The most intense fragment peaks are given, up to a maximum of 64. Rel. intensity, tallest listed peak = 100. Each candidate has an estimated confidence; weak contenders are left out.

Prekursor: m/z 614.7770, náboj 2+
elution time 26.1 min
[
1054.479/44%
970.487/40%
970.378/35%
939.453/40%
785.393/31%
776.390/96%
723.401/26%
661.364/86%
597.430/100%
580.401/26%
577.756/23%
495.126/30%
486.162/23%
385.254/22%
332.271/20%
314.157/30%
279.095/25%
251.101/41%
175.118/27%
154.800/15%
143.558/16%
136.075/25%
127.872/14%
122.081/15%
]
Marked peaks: 175.12 y1 +R | 385.25 y3 +LP | 661.36 y5 +FE | 776.39 y6 +D | 939.45 y7 +Y | 1054.48 y8 +D | 251.10 int. DY-CO | 279.10 int. DY | 136.08 Y immonium
Proposed sequence: SSDYDFELPR, confident, 99%
Modified residues: none | Theoretical neutral mass: 1227.5408 Da | Explained intensity: 48% | Backbone bonds with an ion: 6 of 9 | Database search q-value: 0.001 | Protein match: 2-(3-amino-3-carboxypropyl)histidine synthase subunit 1 (SS50377_12464, V6M2J8) | Neutral mass: 1227.539 Da

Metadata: Sample origin: Spironucleus salmonicida. Experimental condition: extract: native anti-HA co-immunoprecipitation eluate. Peptides were generated by digestion with trypsin. The instrument was Orbitrap Fusion Lumos.